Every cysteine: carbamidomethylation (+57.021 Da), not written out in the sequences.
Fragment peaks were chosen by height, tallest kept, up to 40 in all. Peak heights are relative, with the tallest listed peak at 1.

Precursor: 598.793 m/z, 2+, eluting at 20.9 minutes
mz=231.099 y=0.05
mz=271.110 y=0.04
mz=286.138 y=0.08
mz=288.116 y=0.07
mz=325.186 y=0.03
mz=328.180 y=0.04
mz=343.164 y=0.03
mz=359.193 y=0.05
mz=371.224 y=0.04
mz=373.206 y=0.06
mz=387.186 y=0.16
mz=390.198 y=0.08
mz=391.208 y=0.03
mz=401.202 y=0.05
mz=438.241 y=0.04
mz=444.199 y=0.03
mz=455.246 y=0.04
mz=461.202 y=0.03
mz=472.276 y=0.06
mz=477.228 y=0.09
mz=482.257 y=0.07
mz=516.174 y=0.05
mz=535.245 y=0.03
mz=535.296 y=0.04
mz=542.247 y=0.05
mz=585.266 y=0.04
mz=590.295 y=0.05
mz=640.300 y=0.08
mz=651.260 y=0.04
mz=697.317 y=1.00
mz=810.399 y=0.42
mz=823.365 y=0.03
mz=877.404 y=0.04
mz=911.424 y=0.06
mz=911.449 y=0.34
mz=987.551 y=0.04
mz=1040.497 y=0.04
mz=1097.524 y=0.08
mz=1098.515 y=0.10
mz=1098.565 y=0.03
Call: VGQ[Deamidated]TLGYSNEK
Confidence: near certain, 99%
Molecular formula: C51H81N13O20; Monoisotopic mass: 1195.5721 Da; Share of listed intensity explained: 69%; Backbone bonds with an ion: 8 of 10; Source protein: TonB-linked outer membrane protein, SusC/RagA family (SAMN05444388_101374, A0A1M5GE35); Position in protein: 361-371
Annotated peaks: 231.099 is int Q[Deamidated]T, 286.138 is b3, 359.193 is a4, 387.186 is b4, 390.198 is y3, 401.202 is int GQ[Deamidated]TL, 477.228 is y4, 482.257 is b5-18, 640.300 is y5, 697.317 is y6, 810.399 is y7, 911.449 is y8, 1040.497 is y9, 1097.524 is y10

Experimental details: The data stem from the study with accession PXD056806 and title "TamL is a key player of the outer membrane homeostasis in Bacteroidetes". Material from Flavobacterium johnsoniae was analysed. The sample: medium: CYE medium. Protein cleavage by trypsin. The instrument in this experiment was timsTOF Pro.